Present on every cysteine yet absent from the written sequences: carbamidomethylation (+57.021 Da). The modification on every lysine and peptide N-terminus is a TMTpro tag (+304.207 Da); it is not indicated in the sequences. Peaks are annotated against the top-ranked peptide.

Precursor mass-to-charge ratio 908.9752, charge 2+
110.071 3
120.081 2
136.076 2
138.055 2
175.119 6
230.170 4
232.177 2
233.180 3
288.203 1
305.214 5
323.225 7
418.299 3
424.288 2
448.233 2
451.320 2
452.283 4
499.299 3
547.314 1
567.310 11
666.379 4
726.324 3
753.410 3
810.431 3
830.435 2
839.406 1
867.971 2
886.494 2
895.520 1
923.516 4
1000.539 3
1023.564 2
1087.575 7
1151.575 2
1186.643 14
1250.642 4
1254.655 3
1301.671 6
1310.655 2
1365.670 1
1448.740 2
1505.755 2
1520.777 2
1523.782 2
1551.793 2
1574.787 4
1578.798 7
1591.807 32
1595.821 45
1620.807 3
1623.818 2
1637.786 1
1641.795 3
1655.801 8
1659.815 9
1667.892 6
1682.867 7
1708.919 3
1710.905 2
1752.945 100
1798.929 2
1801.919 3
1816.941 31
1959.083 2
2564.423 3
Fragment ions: 120.081 [imm. F], 175.119 [y1], 288.203 [y2], 305.214 [whole tag], 424.288 [a1], 452.283 [b1], 499.299 [y4-64], 567.310 [b2], 666.379 [b3], 753.410 [b4], 810.431 [b5], 830.435 [y7-64], 895.520 [a6], 923.516 [b6], 1000.539 [y9-64], 1087.575 [y10-64], 1151.575 [y10], 1186.643 [y11-64], 1250.642 [y11], 1254.655 [b9], 1301.671 [y12-64], 1365.670 [y12], 1816.941 [p]
Best hit: FDVSGLTTEQM(+15.99)LR 90%
Modifications: oxidation on M11
Formula: C72[13C]7H130N18[15N]2O26S
Calculated monoisotopic mass: 1815.9361 Da
Precursor mass error: -0.2 ppm
Intensity explained: 29%
Bond coverage: 9 of 12
Observed mass: 1815.936 Da

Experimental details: Origin (species): Rattus norvegicus. Sample details: material: hippocampus; time: aged (70 weeks old at start); tmt mix: ethanol gavage and water gavage rats; fraction: 3. The proteins underwent trypsin digestion. Spectra from Q Exactive HF.